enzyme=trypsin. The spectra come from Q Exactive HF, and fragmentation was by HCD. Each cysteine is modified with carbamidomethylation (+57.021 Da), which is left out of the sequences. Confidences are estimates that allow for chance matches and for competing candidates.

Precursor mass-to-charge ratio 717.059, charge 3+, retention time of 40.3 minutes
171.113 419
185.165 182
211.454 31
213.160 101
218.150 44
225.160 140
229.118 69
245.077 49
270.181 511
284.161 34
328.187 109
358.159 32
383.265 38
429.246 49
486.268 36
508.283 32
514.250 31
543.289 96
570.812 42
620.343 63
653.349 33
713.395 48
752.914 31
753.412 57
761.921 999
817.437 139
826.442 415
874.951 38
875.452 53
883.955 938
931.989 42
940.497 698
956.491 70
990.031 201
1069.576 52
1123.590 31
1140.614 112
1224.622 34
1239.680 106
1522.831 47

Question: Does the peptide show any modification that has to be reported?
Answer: No reportable modification.

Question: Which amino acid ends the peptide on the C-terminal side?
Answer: Lysine (K)

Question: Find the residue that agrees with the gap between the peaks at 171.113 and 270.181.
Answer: The gap is 99.068, which matches valine (V), residue mass 99.068.

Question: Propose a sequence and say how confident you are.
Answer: GIVLDEPSVVAIRQEGGPNAK
Match probability: 0.99

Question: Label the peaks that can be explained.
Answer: 171.113 -> b2; 185.165 -> IV-28 internal; 213.160 -> IV internal; 218.150 -> y2; 229.118 -> LD internal; 245.077 -> DE internal; 270.181 -> b3; 284.161 -> PSV internal; 328.187 -> VLD internal; 358.159 -> LDE internal; 383.265 -> b4; 429.246 -> y4; 486.268 -> y5; 543.289 -> y6; 570.812 -> y11^2; 620.343 -> y12^2; 713.395 -> y14^2; 752.914 -> y15-18^2; 753.412 -> y15-17^2; 761.921 -> y15^2; 817.437 -> y16-18^2; 826.442 -> y16^2; 874.951 -> y17-18^2; 875.452 -> y17-18^2 iso1; 883.955 -> y17^2; 931.989 -> y18-17^2; 940.497 -> y18^2; 956.491 -> y9; 990.031 -> y19^2; 1069.576 -> y10; 1123.590 -> y11-17; 1140.614 -> y11; 1239.680 -> y12; 1522.831 -> y15

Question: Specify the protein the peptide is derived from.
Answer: Cell shape-determining protein MreB (mreB, Q0KFF6), residues 30 to 50.

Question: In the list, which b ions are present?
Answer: b2, b3 and b4.